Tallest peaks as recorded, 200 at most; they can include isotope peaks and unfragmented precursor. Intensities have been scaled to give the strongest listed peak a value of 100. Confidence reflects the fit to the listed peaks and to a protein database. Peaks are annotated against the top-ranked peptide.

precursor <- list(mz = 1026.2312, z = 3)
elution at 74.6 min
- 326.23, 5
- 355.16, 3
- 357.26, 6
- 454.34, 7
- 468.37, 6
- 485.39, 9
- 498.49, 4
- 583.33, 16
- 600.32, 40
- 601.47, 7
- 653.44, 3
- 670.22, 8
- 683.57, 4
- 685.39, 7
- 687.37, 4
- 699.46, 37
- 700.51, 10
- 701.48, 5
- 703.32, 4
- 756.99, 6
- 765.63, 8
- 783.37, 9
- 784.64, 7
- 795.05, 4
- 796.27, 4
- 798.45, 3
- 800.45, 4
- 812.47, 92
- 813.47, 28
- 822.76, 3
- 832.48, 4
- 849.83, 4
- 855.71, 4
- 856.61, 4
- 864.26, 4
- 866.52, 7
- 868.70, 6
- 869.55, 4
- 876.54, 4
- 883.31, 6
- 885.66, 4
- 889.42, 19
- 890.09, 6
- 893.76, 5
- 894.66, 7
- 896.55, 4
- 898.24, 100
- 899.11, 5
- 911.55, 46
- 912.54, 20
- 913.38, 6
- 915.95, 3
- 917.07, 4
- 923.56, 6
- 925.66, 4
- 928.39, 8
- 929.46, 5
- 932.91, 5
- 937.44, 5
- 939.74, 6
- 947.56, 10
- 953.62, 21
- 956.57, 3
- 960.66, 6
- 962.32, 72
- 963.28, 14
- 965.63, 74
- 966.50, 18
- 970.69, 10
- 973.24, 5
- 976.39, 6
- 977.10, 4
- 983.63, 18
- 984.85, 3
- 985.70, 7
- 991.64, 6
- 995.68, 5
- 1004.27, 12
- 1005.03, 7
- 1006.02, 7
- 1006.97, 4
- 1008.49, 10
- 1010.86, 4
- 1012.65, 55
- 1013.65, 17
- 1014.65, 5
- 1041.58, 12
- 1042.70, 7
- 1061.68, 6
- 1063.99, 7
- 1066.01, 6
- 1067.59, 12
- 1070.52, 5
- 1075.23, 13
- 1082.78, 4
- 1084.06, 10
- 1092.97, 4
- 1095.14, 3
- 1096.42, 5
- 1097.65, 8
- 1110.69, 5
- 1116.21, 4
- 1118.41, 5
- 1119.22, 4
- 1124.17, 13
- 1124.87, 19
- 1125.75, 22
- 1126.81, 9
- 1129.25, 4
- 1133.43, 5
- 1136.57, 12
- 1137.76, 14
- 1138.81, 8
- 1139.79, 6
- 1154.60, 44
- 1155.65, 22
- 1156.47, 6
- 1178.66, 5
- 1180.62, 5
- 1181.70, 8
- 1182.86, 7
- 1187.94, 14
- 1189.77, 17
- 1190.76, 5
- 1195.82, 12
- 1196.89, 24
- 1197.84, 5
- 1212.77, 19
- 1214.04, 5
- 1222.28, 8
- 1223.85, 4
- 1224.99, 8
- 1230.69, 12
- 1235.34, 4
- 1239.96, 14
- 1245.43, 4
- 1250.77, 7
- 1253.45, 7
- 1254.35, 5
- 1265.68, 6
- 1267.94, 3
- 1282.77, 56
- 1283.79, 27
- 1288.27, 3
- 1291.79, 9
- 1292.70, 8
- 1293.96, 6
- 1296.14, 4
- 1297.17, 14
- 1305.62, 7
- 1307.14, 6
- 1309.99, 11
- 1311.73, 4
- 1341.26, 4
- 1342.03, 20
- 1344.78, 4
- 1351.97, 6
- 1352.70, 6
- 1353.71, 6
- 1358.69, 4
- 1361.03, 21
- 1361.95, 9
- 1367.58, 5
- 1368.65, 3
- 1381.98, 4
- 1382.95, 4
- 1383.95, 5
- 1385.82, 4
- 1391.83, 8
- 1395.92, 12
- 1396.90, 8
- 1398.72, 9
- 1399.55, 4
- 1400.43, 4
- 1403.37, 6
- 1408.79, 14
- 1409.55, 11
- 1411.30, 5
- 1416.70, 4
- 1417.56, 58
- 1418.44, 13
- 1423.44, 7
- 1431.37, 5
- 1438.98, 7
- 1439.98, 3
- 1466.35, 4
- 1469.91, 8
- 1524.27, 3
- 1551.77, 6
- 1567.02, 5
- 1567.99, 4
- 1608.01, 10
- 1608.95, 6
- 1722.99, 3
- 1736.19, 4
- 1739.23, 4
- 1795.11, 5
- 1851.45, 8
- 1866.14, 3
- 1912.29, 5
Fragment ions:
326.23 b_3-H2O
357.26 y_3
468.37 y_4-NH3
485.39 y_4
583.33 y_5-NH3
600.32 y_5
601.47 y_5 iso1
685.39 b_6
699.46 y_6
700.51 y_6 iso1
783.37 b_7-NH3
800.45 b_7
812.47 y_7
813.47 y_7 iso1
898.24 y_16++
911.55 y_8
912.54 y_8 iso1
928.39 b_8
929.46 b_8 iso1
962.32 y_17++
1012.65 y_9
1013.65 y_9 iso1
1041.58 b_9
1042.70 b_9 iso1
1084.06 b_19++
1124.17 b_20-H2O++
1125.75 y_10
1126.81 y_10 iso1
1136.57 b_10-H2O
1154.60 b_10
1155.65 b_10 iso1
1187.94 y_21-H2O++
1189.77 b_21++
1195.82 y_11-NH3
1196.89 y_21++
1212.77 y_11
1265.68 b_11-NH3
1282.77 b_11
1283.79 b_11 iso1
1297.17 b_23++
1309.99 y_23++
1361.03 b_24++
1417.56 b_25++
1431.37 y_25++
1469.91 y_13
1608.01 b_14
1608.95 b_14 iso1
1795.11 y_16
Interpretation: SQQDLIDQLLKPEVQESLTVLVDQLPK - almost certain, 99%
Modifications: none | Matched intensity: 51% | Protein match: Uncharacterized protein YjlC (yjlC, O34633) | Position in protein: 15-41 | Organism: Bacillus subtilis | Precursor neutral mass: 3075.672 Da | Termini: one end was not made by the enzyme

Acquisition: The sample material stems from Bacillus subtilis subsp. subtilis str. 168. Conditions of this sample: strain: 168 trp+; material: cells (intracellular proteins); extract: Lys-C digest; method: LTQ Orbitrap Elite, CID. The fragmentation method was CID. Fragment tolerance: 0.5 m/z.